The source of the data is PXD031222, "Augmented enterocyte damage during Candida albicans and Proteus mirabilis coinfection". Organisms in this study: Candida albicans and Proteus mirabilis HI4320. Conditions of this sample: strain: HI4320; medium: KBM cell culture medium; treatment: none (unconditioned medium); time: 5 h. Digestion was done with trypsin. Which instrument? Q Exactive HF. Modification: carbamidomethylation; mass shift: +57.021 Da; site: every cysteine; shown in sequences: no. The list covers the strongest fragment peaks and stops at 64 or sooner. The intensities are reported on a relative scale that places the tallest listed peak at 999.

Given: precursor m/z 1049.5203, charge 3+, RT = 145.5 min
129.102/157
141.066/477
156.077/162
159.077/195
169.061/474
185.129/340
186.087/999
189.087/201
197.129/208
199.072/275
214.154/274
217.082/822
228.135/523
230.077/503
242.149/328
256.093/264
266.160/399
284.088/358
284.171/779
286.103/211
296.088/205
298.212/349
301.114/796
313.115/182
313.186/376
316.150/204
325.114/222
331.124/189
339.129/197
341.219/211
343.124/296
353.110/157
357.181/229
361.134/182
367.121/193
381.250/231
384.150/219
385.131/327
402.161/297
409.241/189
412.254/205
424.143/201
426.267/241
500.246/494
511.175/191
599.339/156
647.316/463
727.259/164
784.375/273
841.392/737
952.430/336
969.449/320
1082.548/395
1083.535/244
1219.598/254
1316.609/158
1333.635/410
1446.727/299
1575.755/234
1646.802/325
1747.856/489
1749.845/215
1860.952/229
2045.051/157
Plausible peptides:
1) ANDTGSSEVQIALLTAEINHLQGHFSEHK 99%
PTMs: none
Mass error: -1.2 ppm
Intensity explained: 80%
Bond coverage: 18 of 28
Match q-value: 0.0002
Species: Proteus mirabilis
Peptide ends: one end was not made by the enzyme
Order not shown by the fragments: A1-N2, G5-I11, A12-L13, S26-E27, H28-K29
Fragment annotation: 284.171 [y2]; 500.246 [y4]; 647.316 [y5]; 784.375 [y6]; 841.392 [y7]; 969.449 [y8]; 1082.548 [y9]; 1219.598 [y10]; 1333.635 [y11]; 1446.727 [y12]; 1575.755 [y13]; 1646.802 [y14]; 1747.856 [y15]; 1860.952 [y16]; 2045.051 [y18]; 186.087 [b2]; 301.114 [b3]; 402.161 [b4]; 129.102 [y1-H2O]; 266.160 [y2-H2O]; 952.430 [y8-NH3]; 1316.609 [y11-NH3]; 169.061 [b2-NH3]; 284.088 [b3-NH3]; 384.150 [b4-H2O]; 385.131 [b4-NH3]; 141.066 [int TG-H2O]; 159.077 [int TG]; 185.129 [int IA]; 189.087 [int DT-CO]; 199.072 [int DT-H2O]; 214.154 [int QI-CO]; 217.082 [int DT]; 228.135 [int VQ]; 230.077 [int ND]; 242.149 [int QI]; 298.212 [int IAL]; 313.115 [int NDT-H2O]; 313.186 [int QIA]; 316.150 [int SEV]; 331.124 [int NDT]; 341.219 [int VQI]; 361.134 [int DTGS]; 412.254 [int VQIA]